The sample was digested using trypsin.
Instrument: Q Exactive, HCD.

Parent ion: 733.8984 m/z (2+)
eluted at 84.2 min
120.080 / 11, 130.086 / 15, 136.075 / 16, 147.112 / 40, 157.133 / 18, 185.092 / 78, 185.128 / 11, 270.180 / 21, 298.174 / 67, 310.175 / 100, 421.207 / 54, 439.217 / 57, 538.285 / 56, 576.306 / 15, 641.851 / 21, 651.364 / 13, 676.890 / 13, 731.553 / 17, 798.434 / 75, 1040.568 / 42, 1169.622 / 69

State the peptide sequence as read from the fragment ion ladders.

Precursor: m/z 733.8984; charge: 2+; neutral mass: 1465.782 Da.

y series from the C-terminal end, starting value H2O + H+ (19.018):
y1 147.112: +128.094 = K
y2 310.175: +163.063 = Y
y3 439.217: +129.042 = E
y4 538.285: +99.068 = V
y5 651.364: +113.079 = L/I
y6 798.434: +147.070 = F
y? 1040.568: +242.134 = perhaps E + L/I, or K + N (order unknown)
y? 1169.622: +129.054 = E
Interval from the last y ion to the full peptide (MH+): 297.17 = residues not identified by this step

The b series goes from the N-terminus, and its starting value is a proton (1.007):
b2 185.092: +184.085 = perhaps P + S (order unknown)
b3 298.174: +113.082 = L/I

Partial sequence: <184.085>LE<242.134>FLVEYK. Read L as L or I.

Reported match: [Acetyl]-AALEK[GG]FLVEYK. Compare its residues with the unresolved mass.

Gap 184.085 -> [Acetyl]-AA (184.085)
Gap 242.134 -> K[GG] (242.138)
Its calculated mass is 1465.782 Da, and the precursor gives 1465.782.

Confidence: 0.99
Annotation:
- 120.080: Imm-F
- 130.086: y1-17
- 136.075: Imm-Y
- 147.112: y1
- 157.133: internal AL-28
- 185.092: b2
- 185.128: internal AL
- 270.180: a3
- 298.174: b3
- 310.175: y2
- 421.207: y3-18
- 439.217: y3
- 538.285: y4
- 576.306: y8-18(2+)
- 641.851: y9(2+)
- 651.364: y5
- 798.434: y6
- 1040.568: y7
- 1169.622: y8